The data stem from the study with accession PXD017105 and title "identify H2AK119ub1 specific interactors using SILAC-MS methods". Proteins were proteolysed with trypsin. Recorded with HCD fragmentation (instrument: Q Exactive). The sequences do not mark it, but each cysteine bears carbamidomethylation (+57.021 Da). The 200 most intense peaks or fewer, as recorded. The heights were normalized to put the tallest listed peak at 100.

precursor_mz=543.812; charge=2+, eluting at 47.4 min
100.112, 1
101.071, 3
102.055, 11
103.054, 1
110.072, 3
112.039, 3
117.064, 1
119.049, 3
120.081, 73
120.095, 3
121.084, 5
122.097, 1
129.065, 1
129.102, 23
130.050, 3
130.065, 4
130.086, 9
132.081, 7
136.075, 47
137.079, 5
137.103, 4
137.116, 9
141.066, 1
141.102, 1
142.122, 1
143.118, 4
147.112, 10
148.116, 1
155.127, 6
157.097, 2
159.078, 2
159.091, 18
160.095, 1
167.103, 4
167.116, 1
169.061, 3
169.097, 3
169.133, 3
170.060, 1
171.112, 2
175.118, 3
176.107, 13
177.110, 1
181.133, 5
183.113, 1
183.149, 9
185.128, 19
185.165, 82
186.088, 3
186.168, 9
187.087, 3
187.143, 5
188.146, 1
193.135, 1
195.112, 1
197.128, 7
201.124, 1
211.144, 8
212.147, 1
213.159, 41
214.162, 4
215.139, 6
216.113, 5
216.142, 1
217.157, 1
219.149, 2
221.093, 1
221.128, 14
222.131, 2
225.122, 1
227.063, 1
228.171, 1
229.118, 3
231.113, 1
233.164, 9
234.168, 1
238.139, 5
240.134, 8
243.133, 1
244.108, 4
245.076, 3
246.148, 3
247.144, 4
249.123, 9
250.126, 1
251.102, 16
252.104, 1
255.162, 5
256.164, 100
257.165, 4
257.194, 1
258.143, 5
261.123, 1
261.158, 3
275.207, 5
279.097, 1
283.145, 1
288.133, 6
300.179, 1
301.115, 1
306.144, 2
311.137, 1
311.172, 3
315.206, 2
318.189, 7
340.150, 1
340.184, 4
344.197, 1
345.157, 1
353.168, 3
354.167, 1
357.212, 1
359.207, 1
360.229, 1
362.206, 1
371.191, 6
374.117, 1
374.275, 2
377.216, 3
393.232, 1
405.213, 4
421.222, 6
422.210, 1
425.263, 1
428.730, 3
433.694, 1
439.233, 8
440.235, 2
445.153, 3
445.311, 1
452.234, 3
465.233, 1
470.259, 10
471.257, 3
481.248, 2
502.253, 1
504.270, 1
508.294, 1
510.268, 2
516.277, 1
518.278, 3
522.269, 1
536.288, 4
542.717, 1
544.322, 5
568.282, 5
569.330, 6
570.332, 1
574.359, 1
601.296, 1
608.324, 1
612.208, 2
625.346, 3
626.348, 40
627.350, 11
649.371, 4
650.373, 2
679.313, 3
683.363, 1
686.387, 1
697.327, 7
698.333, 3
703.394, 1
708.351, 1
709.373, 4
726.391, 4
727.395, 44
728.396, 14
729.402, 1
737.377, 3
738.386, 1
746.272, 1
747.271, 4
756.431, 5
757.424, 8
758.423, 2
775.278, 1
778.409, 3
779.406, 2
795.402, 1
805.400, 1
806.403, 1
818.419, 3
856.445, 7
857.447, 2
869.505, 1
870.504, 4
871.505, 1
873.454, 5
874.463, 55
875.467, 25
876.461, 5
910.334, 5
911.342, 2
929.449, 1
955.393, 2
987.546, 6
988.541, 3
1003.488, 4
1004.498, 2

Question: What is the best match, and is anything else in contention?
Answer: VLFTGVVDAR[+10.0083], firm

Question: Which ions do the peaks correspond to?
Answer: imm. F = 120.081, imm. F 13C = 121.084, int. GV-CO = 129.102, int. TG-H2O = 141.066, int. GV = 157.097, int. TG = 159.078, y1-H2O = 167.116, y1 = 185.128, a2 = 185.165, a2 13C = 186.168, b2 = 213.159, b2 13C = 214.162, int. FT-CO = 221.128, int. FT-CO 13C = 222.131, int. FT-H2O = 231.113, int. LF-CO = 233.164, int. LF-CO 13C = 234.168, int. TGV-H2O = 240.134, int. FT = 249.123, int. FT 13C = 250.126, y2 = 256.164, y2 13C = 257.165, int. TGV = 258.143, int. LF = 261.158, int. FTG-H2O = 288.133, int. FTG = 306.144, int. LFT-H2O = 344.197, int. TGVV = 357.212, b3 = 360.229, int. LFT = 362.206, y3 = 371.191, int. FTGV = 405.213, y8-H2O++ = 428.730, y4 = 470.259, y4 13C = 471.257, y5 = 569.330, y5 13C = 570.332, y6 = 626.348, y6 13C = 627.350, y7 = 727.395, y7 13C = 728.396, y7 13C2 = 729.402, y8-H2O = 856.445, y8-H2O 13C = 857.447, y8 = 874.463, y8 13C = 875.467, y9 = 987.546, y9 13C = 988.541

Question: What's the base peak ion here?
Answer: m/z 256.164: y2, the last 2 residues (AR), charge 1+.